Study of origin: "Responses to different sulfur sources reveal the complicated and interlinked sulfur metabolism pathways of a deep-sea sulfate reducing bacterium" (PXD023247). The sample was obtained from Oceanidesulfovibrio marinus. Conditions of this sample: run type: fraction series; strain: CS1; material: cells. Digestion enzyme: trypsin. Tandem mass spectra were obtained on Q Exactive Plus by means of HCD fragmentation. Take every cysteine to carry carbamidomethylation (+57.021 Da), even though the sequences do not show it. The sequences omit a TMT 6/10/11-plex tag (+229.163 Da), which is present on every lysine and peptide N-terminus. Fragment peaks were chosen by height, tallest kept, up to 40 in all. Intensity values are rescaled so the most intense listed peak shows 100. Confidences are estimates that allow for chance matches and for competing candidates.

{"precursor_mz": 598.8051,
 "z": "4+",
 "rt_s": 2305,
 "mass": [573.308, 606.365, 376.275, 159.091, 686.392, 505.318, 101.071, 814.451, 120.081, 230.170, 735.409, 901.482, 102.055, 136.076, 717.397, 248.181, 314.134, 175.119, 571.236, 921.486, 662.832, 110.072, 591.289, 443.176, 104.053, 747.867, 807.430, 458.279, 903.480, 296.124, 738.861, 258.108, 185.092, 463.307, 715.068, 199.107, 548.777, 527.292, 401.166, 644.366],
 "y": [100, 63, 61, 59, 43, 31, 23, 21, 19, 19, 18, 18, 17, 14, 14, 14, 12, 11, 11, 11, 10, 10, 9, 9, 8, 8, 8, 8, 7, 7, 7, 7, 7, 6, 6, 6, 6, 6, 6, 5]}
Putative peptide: LDDIQSPTDEQWETEK
Assignment confidence: confident, 99%
Runners-up: none found
Formula: C98[13C]8H164N22[15N]2O38
Precursor mass error: +2.7 ppm
Intensity explained: 80%
Bond coverage: 10 of 15
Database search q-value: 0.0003
Protein match: Periplasmic chaperone PpiD (DQK91_00200, A0A6P1ZM27)
Residues: 577-592
Measured neutral mass: 2391.191 Da
Order not fixed by the main ion series: L1-D2, P7-Q11
Ion assignments:
mz,ion
573.308,b3
606.365,y3
376.275,y1
159.091,imm(W)
686.392,b4
505.318,y2
101.071,imm(Q)
814.451,b5
230.170,tag ion
735.409,y4
901.482,b6
102.055,imm(E)
717.397,y4-H2O
314.134,internal-PTD
571.236,internal-PTDEQ
921.486,y5
443.176,internal-PTDE
458.279,b2
903.480,y5-H2O
296.124,internal-PTD-H2O
258.108,internal-EQ
185.092,internal-SP
199.107,internal-PT
401.166,internal-SPTD